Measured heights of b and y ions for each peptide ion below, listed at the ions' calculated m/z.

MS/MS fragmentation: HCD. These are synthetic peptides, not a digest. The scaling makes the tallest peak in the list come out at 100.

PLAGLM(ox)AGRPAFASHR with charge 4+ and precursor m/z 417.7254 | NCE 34
(156.593 5) [y2²⁺] (175.119 46) [y1] (200.109 7) [y3²⁺] (211.144 25) [b2] (235.627 5) [y4²⁺]
(282.181 10) [b3] (312.178 13) [y2] (339.203 24) [b4] (393.206 5) [y7²⁺] (399.210 36) [y3]
(406.205 1) [y11³⁺] (442.245 7) [b9²⁺] (443.900 1) [y12³⁺] (452.287 25) [b5] (470.247 27) [y4]
(471.257 7) [y8²⁺] (490.771 3) [b10²⁺] (499.768 32) [y9²⁺] (526.289 15) [b11²⁺] (535.286 100) [y10²⁺]
(599.322 2) [b6] (608.804 32) [y11²⁺] (617.315 9) [y5] (635.342 3) [b13²⁺] (665.346 3) [y12²⁺]
(688.353 5) [y6] (693.857 12) [y13²⁺] (729.375 8) [y14²⁺] (785.405 25) [y7]

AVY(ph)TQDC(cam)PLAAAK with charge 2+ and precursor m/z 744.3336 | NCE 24
(147.113 14) [y1] (171.113 31) [b2] (218.150 33) [y2] (289.187 42) [y3] (360.224 26) [y4]
(414.142 99) [b3] (473.308 3) [y5] (515.190 28) [b4] (537.766 4) [y10²⁺] (570.361 50) [y6]
(643.249 16) [b5] (659.281 48) [y11²⁺] (708.815 18) [y12²⁺] (730.392 44) [y7] (758.276 21) [b6]
(845.419 64) [y8] (918.306 14) [b7] (973.477 44) [y9] (1074.525 100) [y10] (1128.443 12) [b9]
(1199.480 19) [b10] (1270.517 16) [b11] (1317.554 64) [y11] (1341.554 9) [b12]

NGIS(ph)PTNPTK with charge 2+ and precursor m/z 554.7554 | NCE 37
(147.113 100) [y1] (172.072 87) [b2] (248.160 42) [y2] (285.156 26) [b3] (345.213 95) [y3]
(459.256 27) [y4] (560.304 25) [y5] (657.357 69) [y6] (824.355 13) [y7]

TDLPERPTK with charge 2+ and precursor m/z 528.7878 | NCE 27
(147.113 3) [y1] (217.082 33) [b2] (330.166 14) [b3] (345.213 3) [y3] (364.208 31) [y6²⁺]
(420.751 71) [y7²⁺] (478.264 5) [y8²⁺] (501.314 5) [y4] (556.261 1) [b5] (630.357 5) [y5]
(712.362 3) [b6] (727.410 100) [y6] (840.494 11) [y7] (910.463 2) [b8] (955.521 2) [y8]

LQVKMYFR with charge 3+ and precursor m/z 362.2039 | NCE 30
(175.119 28) [y1] (242.150 12) [b2] (322.187 24) [y2] (341.218 1) [b3] (372.697 17) [y5²⁺]
(422.231 2) [y6²⁺] (485.251 64) [y3] (486.260 18) [y7²⁺] (616.291 100) [y4] (744.386 49) [y5]
(843.455 3) [y6]

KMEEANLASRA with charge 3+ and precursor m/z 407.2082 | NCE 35
(202.616 2) [y4²⁺] (246.156 3) [y2] (259.158 1) [y5²⁺] (260.143 5) [b2] (333.188 100) [y3]
(389.185 7) [b3] (404.225 88) [y4] (517.309 15) [y5] (518.228 14) [b4] (589.265 10) [b5]
(631.352 3) [y6] (703.308 7) [b6]

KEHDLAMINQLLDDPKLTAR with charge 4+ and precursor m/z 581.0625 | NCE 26
(175.119 7) [y1] (312.161 10) [b5²⁺] (343.221 100) [y6²⁺] (347.204 5) [y3] (347.680 24) [b6²⁺]
(400.735 10) [y7²⁺] (413.200 31) [b7²⁺] (458.248 7) [y8²⁺] (460.288 10) [y4] (461.925 10) [y12³⁺]
(469.742 33) [b8²⁺] (499.619 5) [y13³⁺] (510.231 5) [b4] (514.790 45) [y9²⁺] (526.763 14) [b9²⁺]
(543.299 5) [y14³⁺] (571.332 57) [y10²⁺] (590.793 26) [b10²⁺] (623.315 10) [b5] (635.362 31) [y11²⁺]
(647.335 14) [b11²⁺] (685.436 10) [y6] (692.383 88) [y12²⁺] (694.352 21) [b6] (703.877 5) [b12²⁺]
(748.925 36) [y13²⁺] (814.445 14) [y14²⁺] (818.904 19) [b14²⁺] (825.392 40) [b7] (849.964 7) [y15²⁺]
(915.489 7) [y8] (938.476 10) [b8] (1028.573 7) [y9] (1052.519 5) [b9]